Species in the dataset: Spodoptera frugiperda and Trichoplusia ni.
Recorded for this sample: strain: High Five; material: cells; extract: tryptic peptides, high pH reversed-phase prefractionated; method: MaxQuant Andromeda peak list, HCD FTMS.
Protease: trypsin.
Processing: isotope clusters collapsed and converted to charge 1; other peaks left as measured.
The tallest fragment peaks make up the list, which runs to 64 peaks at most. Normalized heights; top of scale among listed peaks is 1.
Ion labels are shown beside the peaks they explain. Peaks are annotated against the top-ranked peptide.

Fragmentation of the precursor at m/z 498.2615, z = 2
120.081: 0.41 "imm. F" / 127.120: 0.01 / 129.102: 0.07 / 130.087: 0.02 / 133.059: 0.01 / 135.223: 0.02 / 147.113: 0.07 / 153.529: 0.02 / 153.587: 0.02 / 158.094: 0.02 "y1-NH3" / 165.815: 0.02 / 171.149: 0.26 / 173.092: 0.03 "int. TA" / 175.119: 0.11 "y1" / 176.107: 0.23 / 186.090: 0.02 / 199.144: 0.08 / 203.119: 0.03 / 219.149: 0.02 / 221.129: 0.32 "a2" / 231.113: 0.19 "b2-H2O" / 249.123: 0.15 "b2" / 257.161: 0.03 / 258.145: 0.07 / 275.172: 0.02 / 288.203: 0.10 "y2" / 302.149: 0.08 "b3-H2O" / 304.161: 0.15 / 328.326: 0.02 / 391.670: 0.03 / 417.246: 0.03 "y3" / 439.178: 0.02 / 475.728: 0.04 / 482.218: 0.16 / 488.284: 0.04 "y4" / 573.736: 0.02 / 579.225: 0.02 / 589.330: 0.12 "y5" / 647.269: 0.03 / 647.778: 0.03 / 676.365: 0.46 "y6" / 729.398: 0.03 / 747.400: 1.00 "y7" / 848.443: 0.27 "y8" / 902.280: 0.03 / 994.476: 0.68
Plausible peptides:
  FTASTAELR - 0.99
Molecular formula: C43H70N12O15
Calculated mass: 994.5084 Da
Mass error: +0.1 ppm
Explained intensity: 59%
Bond coverage: 8 of 8
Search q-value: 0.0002
Protein's organism: Trichoplusia ni
Neutral mass: 994.508 Da